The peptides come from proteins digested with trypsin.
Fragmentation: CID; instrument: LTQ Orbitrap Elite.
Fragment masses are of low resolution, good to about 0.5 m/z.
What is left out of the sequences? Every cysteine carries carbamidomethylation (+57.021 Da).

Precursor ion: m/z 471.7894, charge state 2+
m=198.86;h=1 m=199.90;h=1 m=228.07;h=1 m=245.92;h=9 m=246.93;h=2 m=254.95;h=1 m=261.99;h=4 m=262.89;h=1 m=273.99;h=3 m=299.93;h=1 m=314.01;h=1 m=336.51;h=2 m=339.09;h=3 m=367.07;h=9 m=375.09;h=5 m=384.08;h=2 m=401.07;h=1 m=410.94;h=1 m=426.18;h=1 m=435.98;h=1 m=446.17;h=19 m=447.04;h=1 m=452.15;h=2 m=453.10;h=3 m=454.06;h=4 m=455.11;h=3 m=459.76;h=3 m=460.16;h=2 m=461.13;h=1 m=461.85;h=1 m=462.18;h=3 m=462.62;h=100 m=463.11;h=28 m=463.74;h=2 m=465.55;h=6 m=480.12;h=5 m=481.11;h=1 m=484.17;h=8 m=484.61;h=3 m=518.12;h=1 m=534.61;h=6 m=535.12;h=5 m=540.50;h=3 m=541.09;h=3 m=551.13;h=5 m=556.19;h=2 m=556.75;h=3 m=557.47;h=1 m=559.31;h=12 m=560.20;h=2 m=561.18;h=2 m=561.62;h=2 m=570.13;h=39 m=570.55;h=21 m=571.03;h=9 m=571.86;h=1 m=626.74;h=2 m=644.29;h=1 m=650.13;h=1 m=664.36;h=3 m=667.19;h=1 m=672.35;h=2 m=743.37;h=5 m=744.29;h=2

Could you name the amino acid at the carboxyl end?
R = arginine.

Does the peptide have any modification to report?
None.

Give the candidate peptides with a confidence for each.
QAALIALSR
Reliability: very high, 99%

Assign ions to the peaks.
462.62: parent-H2O++
446.17: y4
559.31: y5
367.07: b4-NH3
480.12: b5-NH3
551.13: b6-NH3
743.37: y7
375.09: y3
261.99: y2
664.36: b7-NH3
744.29: y7 isotope
560.20: y5 isotope
447.04: y4 isotope
481.11: b5-NH3 isotope

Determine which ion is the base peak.
m/z 462.62 corresponds to parent-H2O++, i.e. the whole peptide after loss of water.

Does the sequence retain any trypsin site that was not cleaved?
None.

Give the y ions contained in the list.
y2, y3, y4, y5 and y7.

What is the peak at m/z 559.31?
m/z 559.31 is labelled y5, which refers to the last 5 residues (IALSR), charge 1+.